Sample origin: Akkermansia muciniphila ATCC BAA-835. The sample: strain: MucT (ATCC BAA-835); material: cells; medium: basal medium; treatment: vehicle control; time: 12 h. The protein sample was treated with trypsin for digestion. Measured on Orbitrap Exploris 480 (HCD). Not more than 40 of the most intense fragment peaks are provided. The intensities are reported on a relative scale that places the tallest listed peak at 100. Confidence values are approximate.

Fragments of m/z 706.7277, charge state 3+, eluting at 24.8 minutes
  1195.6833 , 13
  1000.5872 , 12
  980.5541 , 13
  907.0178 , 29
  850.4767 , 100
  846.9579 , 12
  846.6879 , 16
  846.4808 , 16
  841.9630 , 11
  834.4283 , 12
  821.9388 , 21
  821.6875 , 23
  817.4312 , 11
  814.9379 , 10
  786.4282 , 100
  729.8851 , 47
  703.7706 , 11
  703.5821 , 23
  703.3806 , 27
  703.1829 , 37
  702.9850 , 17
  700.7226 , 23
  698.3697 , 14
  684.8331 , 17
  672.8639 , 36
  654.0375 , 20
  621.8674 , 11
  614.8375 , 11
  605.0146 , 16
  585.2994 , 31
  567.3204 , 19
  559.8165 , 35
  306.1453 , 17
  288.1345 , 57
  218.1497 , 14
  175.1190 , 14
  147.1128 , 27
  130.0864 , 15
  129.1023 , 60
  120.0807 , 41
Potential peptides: {"GTFIKLNPEKRPGC[Propionamide]FLAR": "moderate, 65%"}
Precursor neutral mass: 2117.161 Da
Fragment ions: y1+ = 175.1190 | y7+ = 834.4283 | y9++ = 559.8165 | y11++ = 672.8639 | y12++ = 729.8851 | y13++ = 786.4282 | y14++ = 850.4767 | y15++ = 907.0178 | y15+++ = 605.0146 | y16++ = 980.5541 | y16+++ = 654.0375 | b3+ = 306.1453 | y14-NH3++ = 841.9630 | b3-H2O+ = 288.1345 | precursor-H2O+++ = 700.7226 | imm(F) = 120.0807